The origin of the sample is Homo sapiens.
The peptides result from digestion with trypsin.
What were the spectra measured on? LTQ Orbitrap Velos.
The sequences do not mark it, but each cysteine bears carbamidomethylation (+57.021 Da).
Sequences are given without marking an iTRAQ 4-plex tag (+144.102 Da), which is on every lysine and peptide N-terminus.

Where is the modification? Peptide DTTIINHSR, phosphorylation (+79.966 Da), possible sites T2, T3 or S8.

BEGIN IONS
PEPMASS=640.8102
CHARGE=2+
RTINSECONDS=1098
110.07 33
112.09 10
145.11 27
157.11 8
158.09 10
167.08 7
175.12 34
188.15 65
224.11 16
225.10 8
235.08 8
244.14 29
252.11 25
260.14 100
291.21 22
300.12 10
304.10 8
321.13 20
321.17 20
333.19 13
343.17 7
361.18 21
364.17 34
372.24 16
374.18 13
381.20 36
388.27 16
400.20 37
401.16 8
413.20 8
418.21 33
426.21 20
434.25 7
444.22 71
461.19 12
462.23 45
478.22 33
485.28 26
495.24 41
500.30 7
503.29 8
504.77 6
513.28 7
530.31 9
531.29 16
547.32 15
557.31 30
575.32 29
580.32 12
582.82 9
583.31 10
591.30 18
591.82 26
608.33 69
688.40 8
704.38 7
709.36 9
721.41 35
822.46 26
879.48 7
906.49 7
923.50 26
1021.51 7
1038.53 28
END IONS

Ion(s) b3 at 462.23, b4 at 575.32 and b5 at 688.40: match for S8, no match for T3. There is a fit between b2 at 361.18, b3 at 462.23 and b4 at 575.32 and S8, and none between b2 at 361.18, b3 at 462.23 and b4 at 575.32 and T2. The modified site is S8, giving DTTIINHS[+79.9663]R.

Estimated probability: 0.99
Identified fragments:
ion	m/z
imm(H)	110.07
imm(R-NH3)	112.09
whole tag	145.11
y1-H2O	157.11
y1-NH3	158.09
y1	175.12
int NH-CO	224.11
y2-H3PO4	244.14
int NH	252.11
b1	260.14
a2	333.19
b2-H2O	343.17
b2	361.18
y3-H3PO4	381.20
b3-H2O	444.22
b3	462.23
y4-H3PO4	495.24
b8-H3PO4^2	504.77
a4	547.32
b4-H2O	557.31
b4	575.32
precursor-H3PO4^2	591.82
y5-H3PO4	608.33
b5	688.40
y6-H3PO4	721.41
y7-H3PO4	822.46
y8-H3PO4	923.50